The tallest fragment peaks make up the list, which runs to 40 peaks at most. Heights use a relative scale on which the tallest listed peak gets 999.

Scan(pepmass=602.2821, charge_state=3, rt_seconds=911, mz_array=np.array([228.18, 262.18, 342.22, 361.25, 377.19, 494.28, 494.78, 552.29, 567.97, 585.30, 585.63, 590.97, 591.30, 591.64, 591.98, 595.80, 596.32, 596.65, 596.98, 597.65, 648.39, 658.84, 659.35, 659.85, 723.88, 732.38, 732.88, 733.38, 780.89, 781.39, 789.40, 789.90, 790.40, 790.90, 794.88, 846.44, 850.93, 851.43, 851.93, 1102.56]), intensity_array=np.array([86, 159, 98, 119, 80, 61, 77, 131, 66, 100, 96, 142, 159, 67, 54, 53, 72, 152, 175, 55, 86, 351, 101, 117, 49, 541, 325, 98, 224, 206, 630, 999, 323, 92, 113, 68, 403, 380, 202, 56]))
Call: NLNFDVDHSDSSLVDK, probability 99%
PTMs: none | Formula: C76H117N21O30 | Error: -1.7 ppm | Explained intensity: 32% | Bonds covered: 8 of 15 | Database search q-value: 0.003 | Protein match: Dolichyl-diphosphooligosaccharide--protein glycosyltransferase subunit SWP1 (SWP1, Q02795) | Residues: 158-173 | Observed mass: 1803.824 Da | Termini: one end was not made by the enzyme
Ion assignments: 262.18: y2; 361.25: y3; 648.39: y6; 494.28: y9^2; 1102.56: y10; 658.84: y12^2; 732.38: y13^2; 789.40: y14^2; 228.18: b2; 342.22: b3; 596.65: precursor-18^3

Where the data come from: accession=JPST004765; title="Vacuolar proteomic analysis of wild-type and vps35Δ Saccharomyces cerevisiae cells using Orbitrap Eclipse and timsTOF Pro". Sample source (organism): Saccharomyces cerevisiae. Sample conditions: strain: BY4741; material: isolated vacuoles; genotype: wild type; time: stationary phase. Proteolysis: trypsin. Fragment masses are of low resolution, good to about 0.5 m/z.